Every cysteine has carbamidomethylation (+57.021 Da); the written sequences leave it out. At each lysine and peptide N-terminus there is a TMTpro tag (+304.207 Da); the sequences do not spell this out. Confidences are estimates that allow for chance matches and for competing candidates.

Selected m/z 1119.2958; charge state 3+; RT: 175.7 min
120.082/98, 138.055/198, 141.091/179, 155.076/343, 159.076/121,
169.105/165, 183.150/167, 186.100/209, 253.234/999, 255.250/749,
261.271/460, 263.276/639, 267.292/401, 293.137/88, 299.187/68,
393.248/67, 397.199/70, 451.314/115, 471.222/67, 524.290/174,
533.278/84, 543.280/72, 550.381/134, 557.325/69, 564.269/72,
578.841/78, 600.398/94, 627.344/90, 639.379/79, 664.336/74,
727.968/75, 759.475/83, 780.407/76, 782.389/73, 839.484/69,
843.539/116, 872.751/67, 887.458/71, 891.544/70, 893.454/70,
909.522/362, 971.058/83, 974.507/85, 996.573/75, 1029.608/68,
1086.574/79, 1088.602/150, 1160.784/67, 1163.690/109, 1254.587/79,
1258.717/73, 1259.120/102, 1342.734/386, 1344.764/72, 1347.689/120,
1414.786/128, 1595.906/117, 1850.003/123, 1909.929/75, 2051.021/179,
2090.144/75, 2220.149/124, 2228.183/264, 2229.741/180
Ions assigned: y1 at 451.314, y2 at 550.381, y5 at 909.522, y6 at 996.573, b5 at 759.475, b14 at 1595.906, immonium F at 120.082
Best hit: VANGLLGDQGLPGVFVLYELSPMMVK
Match confidence: 60%
Lower-ranked matches: none of these, 40%
Precursor neutral mass: 3354.866 Da

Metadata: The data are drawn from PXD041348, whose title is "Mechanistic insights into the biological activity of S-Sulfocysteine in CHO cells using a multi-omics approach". The sample material stems from Cricetulus griseus. Sample details: run type: fraction series; strain: CHO-K1 GS; material: cells; extract: tryptic peptides, high pH reversed-phase fraction; fraction: fraction 4. The proteins underwent trypsin digestion. Tandem mass spectra were obtained on timsTOF Pro.